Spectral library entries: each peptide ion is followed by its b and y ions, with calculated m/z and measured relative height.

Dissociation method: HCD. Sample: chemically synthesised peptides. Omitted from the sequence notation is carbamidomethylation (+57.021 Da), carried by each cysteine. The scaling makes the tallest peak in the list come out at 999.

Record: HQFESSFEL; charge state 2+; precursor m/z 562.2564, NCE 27
132.102	579	y1+
261.145	140	y2+
266.125	160	b2+
271.622	20	b4++
408.213	50	y3+
413.193	70	b3+
496.709	40	b8++
542.236	150	b4+
629.268	150	b5+
716.300	709	b6+
863.368	869	b7+
992.411	999	b8+

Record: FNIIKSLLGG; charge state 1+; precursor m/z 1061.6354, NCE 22
262.119	30	b2+
375.203	120	b3+
488.287	140	b4+
574.356	110	y6+
616.382	60	b5+
687.440	30	y7+
703.414	120	b6+
800.524	20	y8+
816.498	330	b7+
929.582	999	b8+
986.603	250	b9+

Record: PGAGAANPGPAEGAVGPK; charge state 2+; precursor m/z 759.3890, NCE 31
155.081	50	b2+
226.119	80	b3+
244.166	60	y2+
283.140	90	b4+
301.187	130	y3+
354.177	170	b5+
400.255	50	y4+
425.214	290	b6+
471.293	20	y5+
490.264	70	y11++
528.314	80	y6+
539.257	300	b7+
547.285	10	y12++
636.310	30	b8+
657.357	30	y7+
693.331	20	b9+
825.446	120	y9+
882.468	140	y10+
979.521	999	y11+
990.464	10	b12+
1093.564	180	y12+
1118.522	20	b14+
1164.601	110	y13+
1217.591	30	b15+
1235.638	20	y14+
1274.612	20	b16+
1292.659	30	y15+